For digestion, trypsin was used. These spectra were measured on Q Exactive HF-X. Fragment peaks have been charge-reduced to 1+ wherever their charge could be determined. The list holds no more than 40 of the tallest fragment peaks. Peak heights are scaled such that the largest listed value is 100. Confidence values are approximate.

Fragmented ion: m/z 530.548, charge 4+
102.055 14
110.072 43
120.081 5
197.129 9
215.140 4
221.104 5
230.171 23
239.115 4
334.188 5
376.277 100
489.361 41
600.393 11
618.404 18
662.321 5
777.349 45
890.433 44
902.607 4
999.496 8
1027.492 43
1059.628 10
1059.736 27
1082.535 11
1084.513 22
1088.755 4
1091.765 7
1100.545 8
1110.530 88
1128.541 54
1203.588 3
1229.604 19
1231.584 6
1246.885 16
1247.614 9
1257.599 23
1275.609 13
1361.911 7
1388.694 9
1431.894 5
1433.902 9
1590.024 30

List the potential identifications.
[TMT6plex]-TESDDLHTFLLEIK[TMT6plex], almost certain

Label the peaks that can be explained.
102.055 immonium E | 110.072 immonium H | 120.081 immonium F | 221.104 int. HT-H2O | 230.171 intact tag | 239.115 int. HT | 376.277 y(1) | 489.361 y(2) | 600.393 y(3)-H2O | 618.404 y(3) | 662.321 b(4) | 777.349 b(5) | 890.433 b(6) | 999.496 a(7) | 1027.492 b(7) | 1100.545 a(8) | 1110.530 b(8)-H2O | 1128.541 b(8) | 1247.614 a(9) | 1257.599 b(9)-H2O | 1275.609 b(9) | 1388.694 b(10)

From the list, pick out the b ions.
b4, b5, b6, b7, b8, b9 and b10.

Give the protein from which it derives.
Nuclear pore complex protein Nup214 (NUP214, P35658), residues 742 to 755.